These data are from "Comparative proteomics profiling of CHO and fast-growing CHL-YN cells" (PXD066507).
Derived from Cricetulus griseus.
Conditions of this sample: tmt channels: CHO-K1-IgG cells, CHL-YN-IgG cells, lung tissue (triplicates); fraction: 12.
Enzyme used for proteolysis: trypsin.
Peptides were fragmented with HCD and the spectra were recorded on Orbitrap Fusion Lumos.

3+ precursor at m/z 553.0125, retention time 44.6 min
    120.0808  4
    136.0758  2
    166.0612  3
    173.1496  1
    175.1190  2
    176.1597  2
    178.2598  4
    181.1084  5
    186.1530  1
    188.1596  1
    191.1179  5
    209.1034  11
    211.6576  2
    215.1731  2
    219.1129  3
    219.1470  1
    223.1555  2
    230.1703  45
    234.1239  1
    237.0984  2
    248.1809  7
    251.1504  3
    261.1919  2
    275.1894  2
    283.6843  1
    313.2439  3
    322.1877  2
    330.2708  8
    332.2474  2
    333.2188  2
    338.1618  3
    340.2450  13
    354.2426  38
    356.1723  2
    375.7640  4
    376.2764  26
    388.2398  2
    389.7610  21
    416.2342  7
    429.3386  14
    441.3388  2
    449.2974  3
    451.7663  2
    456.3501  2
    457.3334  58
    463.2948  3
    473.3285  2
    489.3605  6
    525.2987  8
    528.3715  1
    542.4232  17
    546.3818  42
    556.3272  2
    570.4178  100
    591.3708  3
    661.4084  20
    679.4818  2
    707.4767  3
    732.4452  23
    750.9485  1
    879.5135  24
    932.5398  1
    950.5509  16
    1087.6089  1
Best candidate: (tmt)-KVIHAFADGLK(tmt)
Est. probability: 0.50
Other candidates: K(tmt)VIHAFADGLK(tmt) - 0.50
These differ only in where the modification sits.
Observed mass: 1656.016 Da
Marked peaks under the best match: 570.42 (b_3), 457.33 (b_2), 230.17 (tag ion), 546.38 (y_3), 354.24 (b_4²⁺), 376.28 (y_1), 879.51 (y_6), 732.45 (y_5), 389.76 (b_5²⁺), 661.41 (y_4), 542.42 (a_3), 950.55 (y_7), 429.34 (a_2), 209.10 (int HA), 330.27 (a_1), 489.36 (y_2), 191.12 (int AF-CO), 181.11 (int HA-CO), 120.08 (imm(F)), 463.29 (b_6²⁺), 707.48 (b_4), 251.15 (int IH), 219.11 (int AF), 679.48 (a_4), 322.19 (int IHA), 223.16 (int IH-CO), 356.17 (int HAF), 556.33 (b_8²⁺), 1087.61 (y_8), 528.37 (y_3-H2O), 932.54 (y_7-H2O)